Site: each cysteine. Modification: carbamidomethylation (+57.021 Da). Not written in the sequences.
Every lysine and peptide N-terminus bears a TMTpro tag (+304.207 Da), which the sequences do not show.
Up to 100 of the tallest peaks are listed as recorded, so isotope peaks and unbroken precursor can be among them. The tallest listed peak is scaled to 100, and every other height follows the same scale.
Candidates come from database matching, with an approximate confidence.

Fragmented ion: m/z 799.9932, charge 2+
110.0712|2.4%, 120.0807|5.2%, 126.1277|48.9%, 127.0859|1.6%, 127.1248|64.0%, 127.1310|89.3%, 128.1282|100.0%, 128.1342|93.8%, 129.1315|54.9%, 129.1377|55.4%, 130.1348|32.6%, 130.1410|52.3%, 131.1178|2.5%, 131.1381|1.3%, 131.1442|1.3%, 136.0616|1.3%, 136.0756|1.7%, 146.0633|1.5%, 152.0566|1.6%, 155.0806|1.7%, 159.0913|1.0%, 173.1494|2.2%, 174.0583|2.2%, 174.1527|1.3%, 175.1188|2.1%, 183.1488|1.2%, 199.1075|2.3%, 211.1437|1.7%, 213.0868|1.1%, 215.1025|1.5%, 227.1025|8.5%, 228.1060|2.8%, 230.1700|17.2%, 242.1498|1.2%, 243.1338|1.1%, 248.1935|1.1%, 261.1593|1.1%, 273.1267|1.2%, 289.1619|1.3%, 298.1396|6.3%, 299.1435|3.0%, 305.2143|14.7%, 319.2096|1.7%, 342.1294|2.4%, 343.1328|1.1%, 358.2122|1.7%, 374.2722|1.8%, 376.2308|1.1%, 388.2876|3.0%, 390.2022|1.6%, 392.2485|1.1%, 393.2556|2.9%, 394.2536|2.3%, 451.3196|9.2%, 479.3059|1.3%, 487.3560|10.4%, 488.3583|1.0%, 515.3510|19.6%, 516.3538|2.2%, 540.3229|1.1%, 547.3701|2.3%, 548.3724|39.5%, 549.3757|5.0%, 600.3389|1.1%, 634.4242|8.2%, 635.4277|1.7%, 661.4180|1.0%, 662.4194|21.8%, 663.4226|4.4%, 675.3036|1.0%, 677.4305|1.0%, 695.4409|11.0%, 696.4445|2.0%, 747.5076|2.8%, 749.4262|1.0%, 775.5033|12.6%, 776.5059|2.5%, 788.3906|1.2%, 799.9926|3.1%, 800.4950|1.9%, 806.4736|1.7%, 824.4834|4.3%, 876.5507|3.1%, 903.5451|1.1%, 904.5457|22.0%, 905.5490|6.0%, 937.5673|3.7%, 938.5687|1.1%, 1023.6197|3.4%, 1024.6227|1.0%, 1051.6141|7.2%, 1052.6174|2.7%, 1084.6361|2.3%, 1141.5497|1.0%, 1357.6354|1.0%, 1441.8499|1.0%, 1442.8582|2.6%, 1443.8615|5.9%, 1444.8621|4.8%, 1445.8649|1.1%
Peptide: PLFLEFPK
ID confidence: 0.99
Other possibilities: none close
Formula: C67[13C]14H125N11[15N]4O17
Monoisotopic mass: 1597.9729 Da
Error: -0.7 ppm
Explained intensity: 88%
Bond coverage: 6 of 7
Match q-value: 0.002
Source protein: Lysosomal alpha-glucosidase (GAA, P10253)
Residues: 726-733
Organism: Homo sapiens
Ion assignments:
128.1282	reporter ion
128.1342	reporter ion
127.1310	reporter ion
127.1248	reporter ion
129.1377	reporter ion
129.1315	reporter ion
130.1410	reporter ion
126.1277	reporter ion
548.3724	y(2)
130.1348	reporter ion
904.5457	b(5)
662.4194	b(3)
515.3510	b(2)
305.2143	cleaved tag
775.5033	b(4)
695.4409	y(3)
487.3560	a(2)
451.3196	y(1)
634.4242	a(3)
1051.6141	b(6)
905.5490	b(5) 13C
120.0807	F immonium
549.3757	y(2) 13C
663.4226	b(3) 13C
824.4834	y(4)
937.5673	y(5)
1023.6197	a(6)
799.9926	parent^2+
876.5507	a(5)
747.5076	a(4)
1052.6174	b(6) 13C
776.5059	b(4) 13C
1084.6361	y(6)
516.3538	b(2) 13C
696.4445	y(3) 13C
800.4950	parent^2+ 13C
374.2722	a(1)
635.4277	a(3) 13C
806.4736	y(4)-18
390.2022	internal-FLE
131.1381	reporter ion
131.1442	reporter ion
938.5687	y(5) 13C
243.1338	internal-LE
261.1593	internal-LF
1024.6227	a(6) 13C
677.4305	y(3)-18
488.3583	a(2) 13C

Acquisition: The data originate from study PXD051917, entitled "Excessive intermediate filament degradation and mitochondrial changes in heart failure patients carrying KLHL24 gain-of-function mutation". Source species: Homo sapiens. enzyme=trypsin. Fragmentation by HCD; spectra measured on Orbitrap Exploris 480.